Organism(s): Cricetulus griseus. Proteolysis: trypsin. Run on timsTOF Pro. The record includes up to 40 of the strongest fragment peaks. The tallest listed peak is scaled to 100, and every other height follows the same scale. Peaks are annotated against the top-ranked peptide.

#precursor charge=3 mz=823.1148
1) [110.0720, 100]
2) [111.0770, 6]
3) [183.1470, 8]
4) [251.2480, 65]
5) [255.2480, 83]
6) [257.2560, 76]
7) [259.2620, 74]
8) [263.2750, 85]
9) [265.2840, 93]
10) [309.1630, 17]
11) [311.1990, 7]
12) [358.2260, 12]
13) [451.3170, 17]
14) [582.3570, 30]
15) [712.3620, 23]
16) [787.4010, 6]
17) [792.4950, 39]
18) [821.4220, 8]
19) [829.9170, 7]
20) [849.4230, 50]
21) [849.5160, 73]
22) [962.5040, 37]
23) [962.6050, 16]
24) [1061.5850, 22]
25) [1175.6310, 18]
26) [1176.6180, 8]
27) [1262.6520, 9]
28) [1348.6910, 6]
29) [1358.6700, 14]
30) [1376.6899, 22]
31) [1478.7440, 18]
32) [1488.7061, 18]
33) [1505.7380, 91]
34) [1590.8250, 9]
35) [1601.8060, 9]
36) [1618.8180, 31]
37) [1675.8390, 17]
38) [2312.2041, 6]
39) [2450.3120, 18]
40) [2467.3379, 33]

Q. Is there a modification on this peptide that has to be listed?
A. Yes. The peptide carries the following: a TMTpro tag on the N-terminus and a TMTpro tag on K16.

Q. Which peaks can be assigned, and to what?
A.
| m/z | ion |
|---|---|
| 110.0720 | Imm-H |
| 111.0770 | Imm-H+i |
| 451.3170 | y(1) |
| 582.3570 | y(2) |
| 712.3620 | b(3) |
| 792.4950 | y(4) |
| 821.4220 | a(4) |
| 829.9170 | b(12)-NH3^2 |
| 849.4230 | b(4) |
| 849.5160 | y(5) |
| 962.5040 | b(5) |
| 962.6050 | y(6) |
| 1061.5850 | b(6) |
| 1175.6310 | b(7) |
| 1262.6520 | b(8) |
| 1348.6910 | a(9) |
| 1358.6700 | b(9)-H2O |
| 1376.6899 | b(9) |
| 1488.7061 | b(10)-NH3 |
| 1505.7380 | b(10) |
| 1590.8250 | a(11) |
| 1601.8060 | b(11)-NH3 |
| 1618.8180 | b(11) |
| 1675.8390 | b(12) |
| 2467.3379 | precursor |

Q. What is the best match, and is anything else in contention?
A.
1. [TMTpro]-MFEHLVNSNELGPIMK[TMTpro]: 0.99